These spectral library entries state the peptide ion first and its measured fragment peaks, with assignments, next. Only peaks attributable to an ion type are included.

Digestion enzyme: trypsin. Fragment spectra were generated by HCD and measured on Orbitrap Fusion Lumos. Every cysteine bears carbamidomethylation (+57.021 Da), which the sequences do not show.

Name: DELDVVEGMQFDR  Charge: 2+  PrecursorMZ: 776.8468
175.118 139 y1
217.081 304 a2
245.075 834 b2
358.159 207 b3
437.213 135 y3
473.185 529 b4
544.262 136 a5
572.249 118 b5
753.331 548 y6
882.372 764 y7
981.439 999 y8
1080.510 272 y9
1195.531 493 y10
Chance of being right: 99%

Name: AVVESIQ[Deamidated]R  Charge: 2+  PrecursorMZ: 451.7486
143.117 548 a2
158.092 12 y1-NH3
171.112 276 b2
171.148 37 int. VV-CO
173.128 17 int. SI-CO
175.118 145 y1
199.143 17 int. VV
201.122 114 int. SI
229.117 92 int. VE
243.133 14 int. IQ[Deamidated]
270.180 35 b3
287.134 63 y2-NH3
298.139 25 int. VES-H2O
304.160 34 y2
312.154 14 int. ESI-H2O
316.149 42 int. VES
330.165 15 int. ESI
357.691 10 y6-H2O^2
400.218 18 y3-NH3
417.244 50 y3
486.264 11 y4-H2O
487.249 22 y4-NH3
504.275 562 y4
615.307 114 y5-H2O
633.317 662 y5
714.374 23 y6-H2O
715.362 26 y6-NH3
732.384 999 y6
831.451 23 y7
Chance of being right: 99%

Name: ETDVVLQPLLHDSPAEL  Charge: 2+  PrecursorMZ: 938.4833
185.090 52 int. SP
187.106 87 int. DV-CO
199.142 60 int. VV
215.101 66 int. DV
227.174 59 int. LL
243.132 135 y2-H2O
314.170 87 y3-H2O
328.112 221 b3-H2O
341.217 62 int. VLQ
346.123 508 b3
415.216 88 int. TDVV
417.196 260 a4
427.180 289 b4-H2O
429.233 101 y4
445.191 540 b4
461.285 112 int. PLLH
516.263 165 y5
526.249 206 b5-H2O
544.258 281 b5
576.312 220 int. PLLHD
657.346 93 b6
663.343 338 int. PLLHDS
768.347 375 y7
881.431 75 y8
1091.566 999 y10
1201.617 205 y11-H2O
1202.604 448 y11-NH3
1332.708 315 y12
1431.777 215 y13
Chance of being right: 99%

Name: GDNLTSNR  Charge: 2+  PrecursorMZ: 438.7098
173.055 147 b2
175.118 221 y1
269.087 74 b3-H2O
272.134 72 y2-NH3
287.097 149 b3
376.192 587 y3
459.228 67 y4-H2O
460.213 72 y4-NH3
477.239 999 y4
572.312 81 y5-H2O
590.322 246 y5
687.339 100 y6-NH3
704.364 155 y6
Chance of being right: 99%